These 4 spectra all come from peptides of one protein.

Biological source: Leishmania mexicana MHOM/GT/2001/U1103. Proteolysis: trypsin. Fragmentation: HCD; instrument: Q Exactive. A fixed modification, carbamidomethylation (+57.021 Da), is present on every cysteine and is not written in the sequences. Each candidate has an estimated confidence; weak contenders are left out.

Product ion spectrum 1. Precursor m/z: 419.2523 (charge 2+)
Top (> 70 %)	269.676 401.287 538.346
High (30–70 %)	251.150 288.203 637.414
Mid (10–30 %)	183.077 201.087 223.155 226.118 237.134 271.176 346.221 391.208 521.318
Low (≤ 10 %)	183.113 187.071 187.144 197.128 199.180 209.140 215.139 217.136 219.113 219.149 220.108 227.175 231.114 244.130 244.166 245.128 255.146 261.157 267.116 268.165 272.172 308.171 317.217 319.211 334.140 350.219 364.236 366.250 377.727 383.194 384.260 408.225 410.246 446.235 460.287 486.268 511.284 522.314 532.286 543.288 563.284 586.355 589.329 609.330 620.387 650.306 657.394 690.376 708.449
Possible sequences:
1) EAVHLLR | 99%
Fragment matches:
288.203: y2 +LR
401.287: y3 +L
538.346: y4 +H
269.676: y4(2+)
637.414: y5 +V
319.211: y5(2+)
708.449: y6 +A
201.087: b2 +EA
219.113: b4(2+) +VH
271.176: y2-NH3
384.260: y3-NH3
521.318: y4-NH3
620.387: y5-NH3
183.077: b2-H2O
532.286: b5-H2O
410.246: precursor-H2O(2+)
199.180: LL-CO internal
209.140: VH-CO internal
223.155: HL-CO internal
227.175: LL internal
237.134: VH internal
251.150: HL internal
308.171: AVH internal
350.219: VHL internal
364.236: HLL internal

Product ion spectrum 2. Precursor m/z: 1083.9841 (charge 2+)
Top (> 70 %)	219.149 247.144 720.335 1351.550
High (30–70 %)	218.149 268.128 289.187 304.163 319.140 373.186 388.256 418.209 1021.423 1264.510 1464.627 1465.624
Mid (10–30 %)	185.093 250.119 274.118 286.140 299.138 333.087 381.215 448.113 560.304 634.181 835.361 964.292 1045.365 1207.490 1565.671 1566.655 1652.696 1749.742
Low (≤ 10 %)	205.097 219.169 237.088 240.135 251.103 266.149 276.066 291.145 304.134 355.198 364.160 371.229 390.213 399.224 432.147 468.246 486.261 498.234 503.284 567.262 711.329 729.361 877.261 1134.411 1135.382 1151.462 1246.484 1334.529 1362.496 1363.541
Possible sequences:
1) VFGNPSTLSGGEGEDCGDVAAK | 99%
Fragment matches:
218.149: y2 +AK
289.187: y3 +A
388.256: y4 +V
503.284: y5 +D
560.304: y6 +G
720.335: y7 +C
835.361: y8 +D
1021.423: y10 +GE
1207.490: y12 +GE
1264.510: y13 +G
1351.550: y14 +S
1464.627: y15 +L
1565.671: y16 +T
1652.696: y17 +S
1749.742: y18 +P
247.144: b2 +VF
304.163: b3 +G
418.209: b4 +N
371.229: y4-NH3
486.261: y5-NH3
1334.529: y14-NH3
498.234: b5-NH3
219.149: a2
390.213: a4
185.093: PS internal
205.097: FG internal
268.128: PST-H2O internal
276.066: DC internal
286.140: PST internal
319.140: FGN internal
333.087: DCG internal
399.224: PSTL internal
448.113: DCGD internal
1465.624: y15 13C

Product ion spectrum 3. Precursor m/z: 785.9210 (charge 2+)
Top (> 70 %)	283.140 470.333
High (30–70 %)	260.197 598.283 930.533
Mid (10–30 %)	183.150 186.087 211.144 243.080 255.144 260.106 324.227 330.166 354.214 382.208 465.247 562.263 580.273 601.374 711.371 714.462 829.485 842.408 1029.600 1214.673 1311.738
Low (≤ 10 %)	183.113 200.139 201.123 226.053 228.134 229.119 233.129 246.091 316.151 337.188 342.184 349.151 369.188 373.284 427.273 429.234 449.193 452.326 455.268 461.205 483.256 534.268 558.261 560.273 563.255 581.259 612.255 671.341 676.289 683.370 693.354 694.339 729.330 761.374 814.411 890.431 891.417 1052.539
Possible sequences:
1) MQPGQVTDIMPILK | 99%
Fragment matches:
260.197: y2 +LK
373.284: y3 +I
470.333: y4 +P
601.374: y5 +M
714.462: y6 +I
829.485: y7 +D
930.533: y8 +T
1029.600: y9 +V
1214.673: y11 +GQ
1311.738: y12 +P
260.106: b2 +MQ
452.326: y4-H2O
243.080: b2-NH3
183.113: VT-H2O internal
183.150: PI-CO internal
186.087: GQ internal
200.139: QV-CO internal
201.123: VT internal
211.144: PI internal
228.134: QV internal
229.119: DI internal
283.140: QPG internal
316.151: VTD internal
324.227: PIL internal
330.166: TDI internal
342.184: IMP internal
382.208: PGQV internal
429.234: VTDI internal
455.268: IMPI internal
461.205: TDIM internal
483.256: PGQVT internal
598.283: PGQVTD internal

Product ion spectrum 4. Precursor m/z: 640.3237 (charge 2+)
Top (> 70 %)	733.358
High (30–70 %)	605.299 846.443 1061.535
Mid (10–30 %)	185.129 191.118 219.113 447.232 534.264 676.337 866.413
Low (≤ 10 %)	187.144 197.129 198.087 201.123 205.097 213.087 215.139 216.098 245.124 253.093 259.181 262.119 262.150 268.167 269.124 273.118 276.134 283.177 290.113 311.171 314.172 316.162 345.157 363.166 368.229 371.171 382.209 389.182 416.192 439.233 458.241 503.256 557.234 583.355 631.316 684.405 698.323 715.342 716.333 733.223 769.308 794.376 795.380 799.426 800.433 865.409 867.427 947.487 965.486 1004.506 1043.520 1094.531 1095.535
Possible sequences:
1) AFGGTLGAASGGASR | 99%
Fragment matches:
262.150: y2 +SR
447.232: y5 +GGA
534.264: y6 +S
605.299: y7 +A
676.337: y8 +A
733.358: y9 +G
846.443: y10 +L
947.487: y11 +T
1004.506: y12 +G
1061.535: y13 +G
219.113: b2 +AF
276.134: b3 +G
245.124: y2-NH3
316.162: y3-NH3
715.342: y9-H2O
716.333: y9-NH3
1043.520: y13-H2O
416.192: b5-H2O
191.118: a2
631.316: precursor-H2O(2+)
187.144: TL-CO internal
197.129: TL-H2O internal
198.087: GGT-H2O internal
205.097: FG internal
215.139: TL internal
216.098: GGT internal
262.119: FGG internal
273.118: ASGG internal
363.166: FGGT internal

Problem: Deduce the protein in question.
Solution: Uncharacterized protein (LMXM_25_1680, E9AXP9).